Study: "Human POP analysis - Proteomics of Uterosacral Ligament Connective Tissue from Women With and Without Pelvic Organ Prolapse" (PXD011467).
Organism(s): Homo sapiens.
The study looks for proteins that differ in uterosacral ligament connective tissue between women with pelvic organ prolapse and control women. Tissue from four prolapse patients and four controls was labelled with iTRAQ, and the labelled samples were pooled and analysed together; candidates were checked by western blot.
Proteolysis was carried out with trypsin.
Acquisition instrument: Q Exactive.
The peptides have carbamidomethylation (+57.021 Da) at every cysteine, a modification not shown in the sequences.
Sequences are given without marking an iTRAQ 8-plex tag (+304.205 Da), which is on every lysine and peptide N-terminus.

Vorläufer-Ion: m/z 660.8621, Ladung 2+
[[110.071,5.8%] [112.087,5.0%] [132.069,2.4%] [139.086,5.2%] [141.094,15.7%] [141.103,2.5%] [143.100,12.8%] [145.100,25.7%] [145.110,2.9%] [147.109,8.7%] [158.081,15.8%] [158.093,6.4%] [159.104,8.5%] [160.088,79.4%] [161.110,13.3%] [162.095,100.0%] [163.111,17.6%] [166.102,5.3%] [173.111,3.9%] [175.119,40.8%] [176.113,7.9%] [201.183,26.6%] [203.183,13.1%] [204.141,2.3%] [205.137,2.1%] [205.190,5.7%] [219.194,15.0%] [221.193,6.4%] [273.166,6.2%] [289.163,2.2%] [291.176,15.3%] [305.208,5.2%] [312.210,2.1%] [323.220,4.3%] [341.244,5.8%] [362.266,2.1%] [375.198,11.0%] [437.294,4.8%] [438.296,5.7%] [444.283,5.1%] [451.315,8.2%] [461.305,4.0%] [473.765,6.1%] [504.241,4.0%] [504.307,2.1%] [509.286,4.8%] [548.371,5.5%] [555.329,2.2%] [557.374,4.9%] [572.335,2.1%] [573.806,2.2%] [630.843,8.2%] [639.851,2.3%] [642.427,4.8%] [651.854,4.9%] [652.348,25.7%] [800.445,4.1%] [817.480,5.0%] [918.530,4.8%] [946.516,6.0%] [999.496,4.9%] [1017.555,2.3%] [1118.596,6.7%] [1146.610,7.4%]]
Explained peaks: 175.12 -> y_1 +R | 375.20 -> y_3 +AE | 504.24 -> y_4 +E | 461.31 -> b_1 +R | 817.48 -> b_4 +QVE | 946.52 -> b_5 +E | 473.77 -> b_5^2 | 1017.56 -> b_6 +A | 509.29 -> b_6^2 | 1146.61 -> b_7 +E | 573.81 -> b_7^2 | 158.09 -> y_1-NH3 | 572.34 -> b_2-NH3 | 800.45 -> b_4-NH3 | 918.53 -> a_5 | 651.85 -> prec-H2O^2 | 652.35 -> prec-NH3^2 | 112.09 -> imm(R-NH3)
Putative peptide: RQVEEAER
Confidence: strong, 95%
Other candidates: none close
Modified residues: only the fixed ones
Formula: C47[13C]7H93N18[15N]O19
Monoisotopic mass: 1319.7100 Da
Precursor error: -0.3 ppm
Share of listed intensity explained: 22%
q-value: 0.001
Observed mass: 1319.710 Da
Residues whose order the peaks leave open: Q2-E4